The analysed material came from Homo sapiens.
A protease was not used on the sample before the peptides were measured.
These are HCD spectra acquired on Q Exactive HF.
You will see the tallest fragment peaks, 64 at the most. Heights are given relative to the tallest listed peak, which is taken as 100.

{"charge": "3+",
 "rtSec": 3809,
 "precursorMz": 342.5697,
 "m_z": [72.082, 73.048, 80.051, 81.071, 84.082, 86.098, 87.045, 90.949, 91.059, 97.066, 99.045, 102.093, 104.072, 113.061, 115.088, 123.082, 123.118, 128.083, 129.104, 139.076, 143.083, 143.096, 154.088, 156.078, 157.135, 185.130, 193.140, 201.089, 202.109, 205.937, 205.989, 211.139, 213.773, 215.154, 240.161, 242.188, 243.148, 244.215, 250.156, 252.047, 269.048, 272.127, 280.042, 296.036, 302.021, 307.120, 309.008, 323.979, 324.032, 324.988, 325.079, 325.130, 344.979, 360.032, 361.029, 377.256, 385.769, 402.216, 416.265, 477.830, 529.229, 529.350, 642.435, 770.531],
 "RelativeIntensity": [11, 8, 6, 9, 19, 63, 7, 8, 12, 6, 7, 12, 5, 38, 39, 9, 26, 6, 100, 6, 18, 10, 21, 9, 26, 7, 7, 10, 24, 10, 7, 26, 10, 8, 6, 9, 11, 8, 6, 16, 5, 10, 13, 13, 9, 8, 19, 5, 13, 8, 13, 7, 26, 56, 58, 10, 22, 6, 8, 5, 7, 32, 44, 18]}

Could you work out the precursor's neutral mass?
1024.687 Da, which is the difference m/z − 1.00728 multiplied by 3.

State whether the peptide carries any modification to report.
No modifications to list.

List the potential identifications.
AAIKIIRQL (very high, 99%)

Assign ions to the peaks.
416.265: y3+, 529.350: y4+, 642.435: y5+, 770.531: y6+, 385.769: y6++, 477.830: y8++, 143.083: b2+, 377.256: y6-NH3++, 115.088: a2+, 84.082: immonium K-NH3, 86.098: immonium L/I

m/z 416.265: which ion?
The signal at m/z 416.265 corresponds to y3+, namely the last 3 residues (RQL), charge 1+.

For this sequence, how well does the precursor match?
The m/z should be 342.5658 in theory, so the error is +11.3 ppm.

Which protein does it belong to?
Telomeric repeat-binding factor 2-interacting protein 1 (TERF2IP, Q9NYB0), residues 313 to 321.

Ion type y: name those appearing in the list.
y3, y4, y5, y6 and y8.